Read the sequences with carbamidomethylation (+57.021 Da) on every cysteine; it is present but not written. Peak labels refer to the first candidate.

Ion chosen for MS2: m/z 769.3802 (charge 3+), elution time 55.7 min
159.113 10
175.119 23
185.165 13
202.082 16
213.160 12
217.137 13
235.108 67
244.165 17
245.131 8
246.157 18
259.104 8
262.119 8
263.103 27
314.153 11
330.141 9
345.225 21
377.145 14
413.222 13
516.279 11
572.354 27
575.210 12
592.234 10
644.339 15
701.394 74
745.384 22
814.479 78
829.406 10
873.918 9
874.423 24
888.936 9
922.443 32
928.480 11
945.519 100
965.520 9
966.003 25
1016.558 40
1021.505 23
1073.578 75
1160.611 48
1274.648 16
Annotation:
- y2, 244.17
- y6, 516.28
- y8, 644.34
- y9, 745.38
- y10, 874.42
- y11, 1021.51
- y19 2+, 888.94
- b2, 245.13
- b3-H2O, 314.15
- b4-H2O, 413.22
- a2, 217.14
Proposed sequence: MLSVVPLM(ox)NGGGLFETGAGGSAPK, highly likely
Precursor error: -11.2 ppm
Matched intensity: 17%
Bonds covered: 8 of 23
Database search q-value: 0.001
Source protein: Isocitrate dehydrogenase [NADP] (icd, Q0RKL6)
Protein positions: 563-586

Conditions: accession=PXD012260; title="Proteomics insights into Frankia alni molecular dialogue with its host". This sample is of Frankia alni ACN14a origin. Sample details: strain: ACN14a. enzyme=trypsin. Measurements were performed with Q Exactive as the instrument.